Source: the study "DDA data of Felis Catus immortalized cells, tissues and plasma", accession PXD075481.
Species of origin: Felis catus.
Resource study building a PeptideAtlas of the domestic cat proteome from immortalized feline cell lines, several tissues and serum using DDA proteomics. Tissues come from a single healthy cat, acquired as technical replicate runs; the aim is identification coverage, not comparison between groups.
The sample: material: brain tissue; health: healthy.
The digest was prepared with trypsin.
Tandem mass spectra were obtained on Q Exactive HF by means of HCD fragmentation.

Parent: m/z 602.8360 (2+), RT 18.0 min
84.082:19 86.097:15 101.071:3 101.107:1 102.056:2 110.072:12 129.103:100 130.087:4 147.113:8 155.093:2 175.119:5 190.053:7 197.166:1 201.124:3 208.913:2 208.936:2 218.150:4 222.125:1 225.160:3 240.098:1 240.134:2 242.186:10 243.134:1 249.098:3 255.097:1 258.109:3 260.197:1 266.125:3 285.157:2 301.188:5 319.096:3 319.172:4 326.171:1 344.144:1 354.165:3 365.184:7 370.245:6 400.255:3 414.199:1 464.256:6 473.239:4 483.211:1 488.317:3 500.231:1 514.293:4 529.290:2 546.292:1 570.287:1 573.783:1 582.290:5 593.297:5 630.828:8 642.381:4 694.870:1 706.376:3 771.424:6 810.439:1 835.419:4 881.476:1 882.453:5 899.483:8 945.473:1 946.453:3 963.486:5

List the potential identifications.
LKQEIEVM[Oxidation]AK
Reliability: almost certain

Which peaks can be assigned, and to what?
y1 (147.113), y2 (218.150), y3 (365.184), y4 (464.256), y5 (593.297), y6 (706.376), y7 (835.419), y8 (963.486), y9(2+) (546.292), b2 (242.186), b3 (370.245), y1-H2O (129.103), y1-NH3 (130.087), y2-NH3 (201.124), y3-CH4SO (301.188), y4-CH4SO (400.255), y6-CH4SO (642.381), y7-CH4SO (771.424), y8-CH4SO (899.483), y8-H2O (945.473), y8-NH3 (946.453), y8-H2O(2+) (473.239), y9-CH4SO(2+) (514.293), b2-NH3 (225.160), imm(K-NH3) (84.082), imm(L/I) (86.097), imm(Q) (101.071), imm(K) (101.107), imm(E) (102.056)

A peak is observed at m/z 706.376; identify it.
Ion: y6. m/z: 706.376. Corresponds to the last 6 residues (IEVMAK), charge 1+.

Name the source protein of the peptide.
CAAX prenyl protease (ZMPSTE24, A0ABI8AC98), residues 234 to 243.

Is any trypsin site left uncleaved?
The enzyme failed to cut after K2, giving a count of 1.

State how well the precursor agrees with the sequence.
Error +3.4 ppm vs. calculated m/z 602.8339.